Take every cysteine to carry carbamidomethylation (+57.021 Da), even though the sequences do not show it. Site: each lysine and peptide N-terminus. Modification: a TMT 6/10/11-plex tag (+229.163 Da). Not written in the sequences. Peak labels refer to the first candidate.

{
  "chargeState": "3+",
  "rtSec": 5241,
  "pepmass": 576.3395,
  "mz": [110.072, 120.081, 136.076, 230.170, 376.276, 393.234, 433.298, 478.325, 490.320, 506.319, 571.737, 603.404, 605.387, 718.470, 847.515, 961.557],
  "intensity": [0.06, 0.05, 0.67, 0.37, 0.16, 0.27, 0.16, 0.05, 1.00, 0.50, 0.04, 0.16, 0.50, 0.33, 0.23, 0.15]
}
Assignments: imm. Y = 136.076; intact tag = 230.170; y1+ = 376.276; b1+ = 393.234; y2+ = 433.298; a2+ = 478.325; y3+ = 490.320; b2+ = 506.319; y4+ = 603.404; b3+ = 605.387; b4+ = 718.470; b5+ = 847.515; b6+ = 961.557
Best match: YLVLENYIGGK, 99%
Modifications: only the fixed ones | Precursor mass error: -6.0 ppm | Explained intensity: 97% | Backbone bonds with an ion: 10 of 10 | Measured neutral mass: 1725.997 Da

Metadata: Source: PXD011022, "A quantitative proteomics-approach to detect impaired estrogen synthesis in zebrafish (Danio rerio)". The biological material was derived from Danio rerio. Experimental condition: material: liver; time: 21 days exposure. Digest: trypsin. Spectra from Q Exactive.